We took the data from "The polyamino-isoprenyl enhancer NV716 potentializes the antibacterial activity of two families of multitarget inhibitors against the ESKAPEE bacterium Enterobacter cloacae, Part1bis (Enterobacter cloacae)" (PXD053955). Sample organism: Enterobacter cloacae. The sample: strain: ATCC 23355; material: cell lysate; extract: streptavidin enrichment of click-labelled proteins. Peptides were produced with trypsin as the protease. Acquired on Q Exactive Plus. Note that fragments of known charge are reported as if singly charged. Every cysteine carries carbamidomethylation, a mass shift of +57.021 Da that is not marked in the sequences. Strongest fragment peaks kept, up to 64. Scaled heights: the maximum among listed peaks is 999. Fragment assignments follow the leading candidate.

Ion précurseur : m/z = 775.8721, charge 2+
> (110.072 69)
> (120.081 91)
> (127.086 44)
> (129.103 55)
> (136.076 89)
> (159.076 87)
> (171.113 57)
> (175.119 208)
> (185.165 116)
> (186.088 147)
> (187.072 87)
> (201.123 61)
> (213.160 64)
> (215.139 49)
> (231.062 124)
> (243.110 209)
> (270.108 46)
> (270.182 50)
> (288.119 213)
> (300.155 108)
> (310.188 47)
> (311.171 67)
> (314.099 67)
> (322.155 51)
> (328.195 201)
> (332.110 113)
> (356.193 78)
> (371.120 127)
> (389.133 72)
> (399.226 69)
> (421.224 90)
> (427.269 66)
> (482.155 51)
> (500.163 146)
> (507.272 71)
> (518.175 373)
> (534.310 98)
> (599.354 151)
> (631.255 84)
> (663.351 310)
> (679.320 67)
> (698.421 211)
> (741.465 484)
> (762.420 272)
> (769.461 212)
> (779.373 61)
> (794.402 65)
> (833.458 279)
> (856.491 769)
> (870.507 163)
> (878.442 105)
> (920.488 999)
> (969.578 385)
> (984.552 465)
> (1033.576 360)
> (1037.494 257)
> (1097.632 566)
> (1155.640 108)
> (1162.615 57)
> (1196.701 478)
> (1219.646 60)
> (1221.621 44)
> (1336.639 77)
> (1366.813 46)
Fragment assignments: {"y1+": 175.119, "y2+": 322.155, "y3+": 421.224, "y4+": 534.310, "y5+": 663.351, "y6+": 762.420, "y7+": 833.458, "y8+": 920.488, "y9+": 1033.576, "y10+": 1162.615, "y11+": 1219.646, "b2+": 231.062, "b3+": 332.110, "b4+": 389.133, "b5+": 518.175, "b6+": 631.255, "y5-CH4SO+": 599.354, "y6-CH4SO+": 698.421, "y7-CH4SO+": 769.461, "y8-CH4SO+": 856.491, "y9-CH4SO+": 969.578, "y11-CH4SO+": 1155.640, "b3-H2O+": 314.099, "b4-H2O+": 371.120, "b5-H2O+": 500.163, "TGE-H2O internal": 270.108, "TGE internal": 288.119, "GEI internal": 300.155}
Top candidate: DDTGEISAVEIVM(ox)R
Confidence in the match: 0.99
Other candidates: none
Mods: oxidation on M13 | Precursor mass error: +0.2 ppm | Backbone bonds with an ion: 12 of 13 | Precursor neutral mass: 1549.730 Da | Stretches of unproven order: none